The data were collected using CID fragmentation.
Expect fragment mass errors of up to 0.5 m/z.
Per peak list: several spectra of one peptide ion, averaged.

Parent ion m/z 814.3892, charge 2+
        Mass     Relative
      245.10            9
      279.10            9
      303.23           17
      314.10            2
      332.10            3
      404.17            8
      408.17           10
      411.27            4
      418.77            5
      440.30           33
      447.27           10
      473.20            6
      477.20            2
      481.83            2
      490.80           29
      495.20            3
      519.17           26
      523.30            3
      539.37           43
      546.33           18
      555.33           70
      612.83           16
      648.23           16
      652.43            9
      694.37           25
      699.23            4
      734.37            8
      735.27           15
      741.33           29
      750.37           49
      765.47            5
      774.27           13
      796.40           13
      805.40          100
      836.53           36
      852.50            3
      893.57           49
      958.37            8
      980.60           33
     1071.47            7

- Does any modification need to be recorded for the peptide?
  Affirmative: cyclisation to pyroglutamate on Q1.

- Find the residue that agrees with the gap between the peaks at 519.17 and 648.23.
  Difference 129.06, in line with glutamate (E) (residue mass 129.04).

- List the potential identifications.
  Q[-17.0265]EYDESGPSIVHRK (confidence 0.99)

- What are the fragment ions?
  805.40 p-H2O++, 555.33 y10++, 893.57 y8, 539.37 y4, 836.53 y7, 440.30 y3, 980.60 y9, 490.80 y9++, 741.33 b13++, 519.17 b4, 694.37 y12++, 546.33 y10-H2O++, 303.23 y2, 648.23 b5, 612.83 y11++, 735.27 b6, 774.27 b7-H2O, 447.27 y8++, 652.43 y5, 958.37 b9-H2O, 404.17 b3, 1071.47 b10-H2O, 418.77 y7++, 481.83 y9-H2O++

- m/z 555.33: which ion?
  What appears at m/z 555.33 is y10++, namely the last 10 residues (ESGPSIVHRK), charge 2+.

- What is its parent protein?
  Actin, cytoplasmic 2 (Actg1, P63259), residues 360 to 373; it is shared, with other genes numbering 1.

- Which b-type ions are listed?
  b3, b4, b5, b6 and b13.

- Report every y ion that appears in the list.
  y2, y3, y4, y5, y7, y8, y9, y10, y11 and y12.